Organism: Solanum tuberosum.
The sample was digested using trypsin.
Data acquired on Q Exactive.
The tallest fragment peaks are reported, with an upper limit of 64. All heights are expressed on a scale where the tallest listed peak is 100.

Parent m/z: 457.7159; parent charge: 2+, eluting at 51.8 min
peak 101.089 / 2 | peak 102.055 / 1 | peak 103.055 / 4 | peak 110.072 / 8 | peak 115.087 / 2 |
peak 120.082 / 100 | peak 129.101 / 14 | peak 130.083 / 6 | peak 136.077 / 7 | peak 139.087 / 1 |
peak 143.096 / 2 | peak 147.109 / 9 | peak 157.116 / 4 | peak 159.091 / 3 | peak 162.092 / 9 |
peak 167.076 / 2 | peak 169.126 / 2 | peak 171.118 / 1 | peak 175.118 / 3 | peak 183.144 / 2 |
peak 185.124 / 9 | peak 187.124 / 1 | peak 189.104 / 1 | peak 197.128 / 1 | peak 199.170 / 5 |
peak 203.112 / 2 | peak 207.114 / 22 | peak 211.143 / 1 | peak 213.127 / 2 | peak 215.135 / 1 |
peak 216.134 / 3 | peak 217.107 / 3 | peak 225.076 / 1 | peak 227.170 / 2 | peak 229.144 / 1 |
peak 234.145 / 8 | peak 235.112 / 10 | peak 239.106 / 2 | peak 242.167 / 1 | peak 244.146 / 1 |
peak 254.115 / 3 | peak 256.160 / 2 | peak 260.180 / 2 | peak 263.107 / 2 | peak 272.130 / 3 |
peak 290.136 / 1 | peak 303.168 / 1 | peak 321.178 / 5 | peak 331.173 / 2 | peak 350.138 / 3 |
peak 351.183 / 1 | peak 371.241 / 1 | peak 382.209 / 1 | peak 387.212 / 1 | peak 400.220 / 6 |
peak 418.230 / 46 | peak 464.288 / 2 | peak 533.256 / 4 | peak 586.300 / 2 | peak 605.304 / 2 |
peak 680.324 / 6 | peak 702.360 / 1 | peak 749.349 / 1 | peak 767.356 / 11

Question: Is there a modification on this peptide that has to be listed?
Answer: No.

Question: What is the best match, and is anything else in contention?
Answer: FSFDPSSK - 0.99

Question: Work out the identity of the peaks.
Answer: y2 at 234.15; y3 at 321.18; y4 at 418.23; y5 at 533.26; y6 at 680.32; y7 at 767.36; b2 at 235.11; y1-H2O at 129.10; y2-H2O at 216.13; y3-H2O at 303.17; y4-H2O at 400.22; y7-H2O at 749.35; a2 at 207.11; int. SFD at 350.14; F immonium at 120.08

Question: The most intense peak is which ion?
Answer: What appears at m/z 120.082 is F immonium, namely the immonium ion of phenylalanine.

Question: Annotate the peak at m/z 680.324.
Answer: The ion observed at m/z 680.324 is y6. It represents the last 6 residues (FDPSSK), charge 1+.

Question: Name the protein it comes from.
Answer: NADH-cytochrome b5 reductase (KY290_026622, A0ABQ7UZ21), residues 93 to 100.

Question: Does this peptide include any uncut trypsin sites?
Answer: No, none.